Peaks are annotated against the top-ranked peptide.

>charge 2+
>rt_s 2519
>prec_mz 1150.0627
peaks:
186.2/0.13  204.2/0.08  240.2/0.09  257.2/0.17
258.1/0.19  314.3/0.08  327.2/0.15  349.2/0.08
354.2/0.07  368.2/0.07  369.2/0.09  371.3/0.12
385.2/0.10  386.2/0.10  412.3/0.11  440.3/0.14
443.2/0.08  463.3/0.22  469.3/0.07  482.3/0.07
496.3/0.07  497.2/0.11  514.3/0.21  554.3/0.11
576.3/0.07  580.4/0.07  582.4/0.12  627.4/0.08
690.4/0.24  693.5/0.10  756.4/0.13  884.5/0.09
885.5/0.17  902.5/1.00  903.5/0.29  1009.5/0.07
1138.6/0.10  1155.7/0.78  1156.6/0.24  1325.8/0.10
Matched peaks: y3 +SDK = 349.2; y4 +N = 463.3; y5 +I = 576.3; y6 +N = 690.4; y8 +PD = 902.5; y11 +PGV = 1155.7; y13 +GL = 1325.8; b3 +AGQ = 257.2; b4 +Q = 385.2; b5 +E = 514.3; b6 +I = 627.4; y8-NH3 = 885.5; y11-NH3 = 1138.6; b3-NH3 = 240.2; b4-NH3 = 368.2; b5-H2O = 496.3; b5-NH3 = 497.2; b7-H2O = 756.4; y8-H2O or y17-H2O²⁺ = 884.5; y8 iso1 = 903.5; y11 iso1 = 1156.6
Sequence: AGQQEIFAEGLPGVPDNINSDK
Probability correct: 99%
Modified residues: none; Source protein: Adipocyte plasma membrane-associated protein (LOC552536, A0A7M7GAJ0); Neutral mass: 2298.111 Da; Order taken from the database: A1-Q3, F7-E9, G10-L11, P12-V14, P15-D16, S20-K22

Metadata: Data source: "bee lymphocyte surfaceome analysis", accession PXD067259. Sample origin: Apis mellifera. Sample conditions: material: hemocytes; extract: cell-surface tryptic shaving peptides. The peptides result from digestion with trypsin. The mass spectrometer used was Orbitrap Exploris 240, with HCD as the fragmentation method. MS2 resolution: low (0.5 m/z tolerance).